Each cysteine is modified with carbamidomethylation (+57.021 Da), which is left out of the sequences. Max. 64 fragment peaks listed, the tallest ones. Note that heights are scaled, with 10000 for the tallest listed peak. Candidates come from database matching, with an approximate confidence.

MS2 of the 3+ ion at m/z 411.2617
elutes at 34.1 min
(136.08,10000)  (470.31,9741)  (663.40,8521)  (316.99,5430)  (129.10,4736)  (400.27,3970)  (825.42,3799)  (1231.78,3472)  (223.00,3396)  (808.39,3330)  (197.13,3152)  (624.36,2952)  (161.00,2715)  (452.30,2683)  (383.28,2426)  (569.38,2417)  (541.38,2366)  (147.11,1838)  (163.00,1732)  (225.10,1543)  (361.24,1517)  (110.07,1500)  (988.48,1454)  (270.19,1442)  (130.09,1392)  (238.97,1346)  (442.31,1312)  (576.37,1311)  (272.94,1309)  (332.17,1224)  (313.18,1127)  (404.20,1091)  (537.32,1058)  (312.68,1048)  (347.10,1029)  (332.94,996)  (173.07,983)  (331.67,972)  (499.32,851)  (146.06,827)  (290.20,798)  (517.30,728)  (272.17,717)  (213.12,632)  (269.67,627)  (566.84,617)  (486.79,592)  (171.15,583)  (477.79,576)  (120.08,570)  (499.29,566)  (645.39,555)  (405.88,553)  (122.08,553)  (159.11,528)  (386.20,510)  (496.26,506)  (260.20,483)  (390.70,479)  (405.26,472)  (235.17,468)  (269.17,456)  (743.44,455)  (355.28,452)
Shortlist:
1. RLLSVSSKTLK 99%
Theoretical neutral mass: 1230.7660 Da | Mass error: -2.2 ppm | Matched intensity: 39% | Bonds covered: 9 of 10 | Protein's organism: Homo sapiens | Order not shown by the fragments: R1-L2
Matched peaks: y1-H2O (129.10); y1-NH3 (130.09); y1 (147.11); y2 (260.20); b2 (270.19); a3 (355.28); y3 (361.24); b3 (383.28); precursor-H2O^3+ (405.26); a4 (442.31); b4-H2O (452.30); b4 (470.31); b9-H2O^2+ (477.79); b9^2+ (486.79); a5 (541.38); b5 (569.38); y5 (576.37); y6-H2O (645.39); y6 (663.40); b7 (743.44)

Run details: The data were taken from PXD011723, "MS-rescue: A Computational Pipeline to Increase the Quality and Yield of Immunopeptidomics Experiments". Sample species: Homo sapiens. The sample: strain: Jurkat; material: cells; health: T-cell acute lymphoblastic leukemia; treatment: lysis with Triton X-100; dose: 0.113% (w/v); detergent concentration: high relative to critical micelle concentration; extract: HLA class I immunoprecipitation (W6/32); fraction: pooled odd fractions. Enzyme: none (no digestion step). For these measurements the instrument was Orbitrap Fusion Lumos.